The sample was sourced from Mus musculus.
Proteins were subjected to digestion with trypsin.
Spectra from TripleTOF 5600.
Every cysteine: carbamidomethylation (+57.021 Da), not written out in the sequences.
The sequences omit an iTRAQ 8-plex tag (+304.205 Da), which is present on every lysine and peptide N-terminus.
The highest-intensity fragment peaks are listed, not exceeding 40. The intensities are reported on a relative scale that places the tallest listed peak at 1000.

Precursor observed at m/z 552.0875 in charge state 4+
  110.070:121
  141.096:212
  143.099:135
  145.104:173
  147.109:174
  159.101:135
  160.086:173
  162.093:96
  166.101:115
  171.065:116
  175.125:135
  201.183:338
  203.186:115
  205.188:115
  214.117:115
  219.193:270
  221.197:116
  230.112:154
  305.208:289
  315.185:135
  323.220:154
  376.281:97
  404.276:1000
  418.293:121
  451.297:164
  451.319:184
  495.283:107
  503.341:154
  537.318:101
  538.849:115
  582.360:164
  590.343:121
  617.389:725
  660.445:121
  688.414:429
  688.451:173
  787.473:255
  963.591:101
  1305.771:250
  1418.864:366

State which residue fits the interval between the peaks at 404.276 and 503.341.
Observed 99.065, residue mass 99.068, matched to valine (V).

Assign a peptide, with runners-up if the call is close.
VVNAVLTQIDQIKR 99%

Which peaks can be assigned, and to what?
y5 = 963.59 | y6^2 = 538.85 | y8 = 1305.77 | y9 = 1418.86 | b1 = 404.28 | b2 = 503.34 | b3 = 617.39 | b4 = 688.41 | a1 = 376.28

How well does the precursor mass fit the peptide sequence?
Error in ppm: -11.6 (calculated m/z 552.0939).

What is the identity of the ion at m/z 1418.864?
Ion: y9. m/z: 1418.864. Corresponds to the last 9 residues (LTQIDQIKR), charge 1+.

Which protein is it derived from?
Pachytene checkpoint protein 2 homolog (Trip13, Q3UA06), residues 276 to 289.

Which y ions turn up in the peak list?
y5, y6, y8 and y9.